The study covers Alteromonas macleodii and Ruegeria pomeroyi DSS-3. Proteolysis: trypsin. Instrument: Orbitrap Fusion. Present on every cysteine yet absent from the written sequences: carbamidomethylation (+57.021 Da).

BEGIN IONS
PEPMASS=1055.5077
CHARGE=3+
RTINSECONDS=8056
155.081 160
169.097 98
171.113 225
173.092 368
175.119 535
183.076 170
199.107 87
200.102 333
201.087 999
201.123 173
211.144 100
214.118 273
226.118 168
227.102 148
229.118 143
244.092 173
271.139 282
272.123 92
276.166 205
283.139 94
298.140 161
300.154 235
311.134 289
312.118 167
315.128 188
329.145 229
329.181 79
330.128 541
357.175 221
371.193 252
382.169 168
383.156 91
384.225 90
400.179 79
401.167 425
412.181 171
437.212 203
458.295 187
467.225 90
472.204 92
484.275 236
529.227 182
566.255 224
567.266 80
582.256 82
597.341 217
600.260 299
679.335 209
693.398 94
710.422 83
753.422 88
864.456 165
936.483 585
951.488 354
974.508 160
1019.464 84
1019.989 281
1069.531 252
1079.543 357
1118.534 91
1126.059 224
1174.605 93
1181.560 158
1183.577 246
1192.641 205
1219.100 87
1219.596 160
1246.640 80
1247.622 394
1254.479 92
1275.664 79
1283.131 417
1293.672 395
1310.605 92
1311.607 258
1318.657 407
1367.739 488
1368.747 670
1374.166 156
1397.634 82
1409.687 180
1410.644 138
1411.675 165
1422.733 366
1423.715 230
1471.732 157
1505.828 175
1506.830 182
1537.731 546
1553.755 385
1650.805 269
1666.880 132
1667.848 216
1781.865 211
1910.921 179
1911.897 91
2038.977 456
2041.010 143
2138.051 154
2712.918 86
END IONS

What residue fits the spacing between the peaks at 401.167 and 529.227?
With a residue mass of 128.059, glutamine (Q) matches the gap of 128.060.

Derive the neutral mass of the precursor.
A neutral mass of 3163.501 Da follows from (m/z − 1.00728) × 3.

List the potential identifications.
AEEAQAAGADIVGAEDLMETIQSGKIEFDR [high, 99%]

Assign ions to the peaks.
- 173.092: a2+
- 175.119: y1+
- 183.076: b2-H2O+
- 200.102: int(AQ)
- 201.087: b2+
- 201.123: int(DI-CO)
- 229.118: int(DI)
- 244.092: int(GAD)
- 271.139: int(AQA)
- 300.154: int(ADI)
- 311.134: int(EAQ-H2O)
- 312.118: b3-H2O+
- 315.128: int(AGAD)
- 329.145: int(EAQ)
- 329.181: int(IQS)
- 330.128: b3+
- 357.175: int(GADI)
- 383.156: b4-H2O+
- 400.179: int(EAQA)
- 401.167: b4+
- 437.212: y3+
- 529.227: b5+
- 566.255: y4+
- 582.256: b6-H2O+
- 600.260: b6+
- 679.335: y5+
- 864.456: y7+
- 951.488: y8+
- 1019.989: y18++
- 1069.531: y19++
- 1079.543: y9+
- 1126.059: y20++
- 1174.605: y10-H2O+
- 1183.577: b13+
- 1192.641: y10+
- 1219.100: y22++
- 1219.596: y22++ iso1
- 1247.622: y23++
- 1275.664: y11-H2O+
- 1283.131: y24++
- 1293.672: y11+
- 1318.657: y25++
- 1374.166: y26-NH3++
- 1409.687: y27-NH3++
- 1422.733: y12+
- 1553.755: y13+
- 1781.865: y15+
- 1910.921: y16+
- 2038.977: y18+
- 2138.051: y19+

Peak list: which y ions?
y1, y3, y4, y5, y7, y8, y9, y10, y11, y12, y13, y15, y16, y18, y19, y20, y22, y23, y24 and y25.

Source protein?
Large ribosomal subunit protein uL1 (rplA, Q5LMQ0, Ruegeria pomeroyi), residues 84 to 113.